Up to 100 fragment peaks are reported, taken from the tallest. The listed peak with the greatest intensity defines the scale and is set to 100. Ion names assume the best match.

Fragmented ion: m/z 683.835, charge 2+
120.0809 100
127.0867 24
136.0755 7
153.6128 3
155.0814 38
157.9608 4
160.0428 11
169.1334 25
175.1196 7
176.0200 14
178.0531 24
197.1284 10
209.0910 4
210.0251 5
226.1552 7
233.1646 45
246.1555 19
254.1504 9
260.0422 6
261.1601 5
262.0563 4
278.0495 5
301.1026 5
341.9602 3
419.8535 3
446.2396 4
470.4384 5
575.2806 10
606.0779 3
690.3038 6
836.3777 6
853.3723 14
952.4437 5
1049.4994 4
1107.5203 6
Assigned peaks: 120.08 imm. F; 127.09 int GP-CO; 136.08 imm. Y; 155.08 int GP; 169.13 int PV-CO; 175.12 y1; 197.13 int PV; 233.16 a2; 246.16 y2; 254.15 int GPV; 261.16 b2; 446.24 y4; 575.28 y5; 690.30 y6; 853.37 y7; 952.44 y8; 1049.50 y9
Suggested sequence: FIGPVYDEAEAR (99%)
Elemental formula: C62H91N15O20
Calculated mass: 1365.6565 Da
Intensity explained: 74%
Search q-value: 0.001
From protein: Carbamate kinase (arcC, A0AAW7IC00)
Observed mass: 1365.655 Da
Residues the ladder does not order: F1-I2, A9-E10

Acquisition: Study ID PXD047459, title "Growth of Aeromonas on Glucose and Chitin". Organisms in this study: Aeromonas bestiarum and Aeromonas rivuli. Protease for the digest: trypsin. MS2 spectra: HCD, acquired on Q Exactive HF.